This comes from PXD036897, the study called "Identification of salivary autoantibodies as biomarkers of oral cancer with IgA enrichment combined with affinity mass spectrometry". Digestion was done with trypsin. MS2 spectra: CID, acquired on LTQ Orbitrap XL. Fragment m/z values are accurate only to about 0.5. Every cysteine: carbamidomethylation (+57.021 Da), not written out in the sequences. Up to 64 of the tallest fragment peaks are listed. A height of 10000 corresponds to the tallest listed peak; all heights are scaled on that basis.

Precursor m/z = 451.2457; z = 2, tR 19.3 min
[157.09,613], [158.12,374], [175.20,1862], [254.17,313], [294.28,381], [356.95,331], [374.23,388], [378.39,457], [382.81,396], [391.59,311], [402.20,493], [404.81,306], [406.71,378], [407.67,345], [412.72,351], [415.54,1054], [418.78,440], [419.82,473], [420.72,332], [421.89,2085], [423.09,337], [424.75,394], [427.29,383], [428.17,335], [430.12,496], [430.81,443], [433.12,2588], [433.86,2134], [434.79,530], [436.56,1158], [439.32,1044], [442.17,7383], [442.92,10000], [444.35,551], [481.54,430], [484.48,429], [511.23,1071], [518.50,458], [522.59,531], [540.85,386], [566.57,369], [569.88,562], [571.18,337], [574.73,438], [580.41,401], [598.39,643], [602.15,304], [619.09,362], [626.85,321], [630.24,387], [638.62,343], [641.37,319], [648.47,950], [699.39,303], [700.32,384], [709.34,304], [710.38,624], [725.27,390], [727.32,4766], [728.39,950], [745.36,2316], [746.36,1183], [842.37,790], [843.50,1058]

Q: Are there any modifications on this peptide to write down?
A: No modifications to list.

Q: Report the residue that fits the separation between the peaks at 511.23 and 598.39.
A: A difference of 87.16 is observed; it matches serine (S), residue mass 87.03.

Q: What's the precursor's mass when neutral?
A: 900.477 Da. Working: subtract the proton mass 1.00728 from the m/z, then multiply by 2.

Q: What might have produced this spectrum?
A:
1. RPSGISER | confident

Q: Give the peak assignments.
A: 157.09 y1-H2O; 175.20 y1; 254.17 b2; 374.23 y3-NH3; 442.17 p-H2O²⁺; 511.23 b5; 580.41 b6-H2O; 598.39 b6; 630.24 y6-H2O; 648.47 y6; 709.34 b7-H2O; 710.38 b7-NH3; 727.32 b7; 728.39 b7 M+1; 745.36 y7; 746.36 y7 M+1

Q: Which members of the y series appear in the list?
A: y1, y6 and y7.